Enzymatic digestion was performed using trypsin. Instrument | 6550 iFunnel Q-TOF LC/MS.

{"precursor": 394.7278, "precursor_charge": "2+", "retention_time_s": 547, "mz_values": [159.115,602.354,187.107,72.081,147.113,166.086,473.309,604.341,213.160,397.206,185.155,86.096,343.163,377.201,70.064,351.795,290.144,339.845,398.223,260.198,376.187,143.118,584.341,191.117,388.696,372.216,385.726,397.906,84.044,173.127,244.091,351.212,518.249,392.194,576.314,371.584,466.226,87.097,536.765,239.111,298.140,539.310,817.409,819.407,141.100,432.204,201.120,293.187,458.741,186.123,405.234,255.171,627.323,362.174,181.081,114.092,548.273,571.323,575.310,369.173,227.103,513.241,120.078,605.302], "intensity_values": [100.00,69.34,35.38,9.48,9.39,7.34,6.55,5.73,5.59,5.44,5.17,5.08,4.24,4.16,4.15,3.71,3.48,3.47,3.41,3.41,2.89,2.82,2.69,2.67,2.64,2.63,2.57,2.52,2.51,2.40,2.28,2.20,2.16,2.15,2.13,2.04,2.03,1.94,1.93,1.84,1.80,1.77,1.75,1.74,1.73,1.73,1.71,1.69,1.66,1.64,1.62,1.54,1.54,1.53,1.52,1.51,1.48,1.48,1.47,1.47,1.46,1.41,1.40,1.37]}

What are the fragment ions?
y1 (147.113) | y2 (260.198) | y4 (473.309) | y5 (602.354) | y6^2 (351.212) | b2 (187.107) | y5-H2O (584.341) | b3-H2O (298.140) | a2 (159.115) | parent-H2O^2 (385.726) | int VL (213.160) | int EN (244.091) | int VEN (343.163) | immonium V (72.081) | immonium E-H2O (84.044) | immonium L/I (86.096)

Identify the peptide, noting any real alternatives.
1) SVENVLK (high, 95%)

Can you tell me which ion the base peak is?
m/z 159.115: a2, the first 2 residues (SV), charge 1+, minus CO.

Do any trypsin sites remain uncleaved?
None were missed.

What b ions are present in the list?
b2.

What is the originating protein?
Glutamine synthetase (glnA, G4T2S0), residues 2 to 8.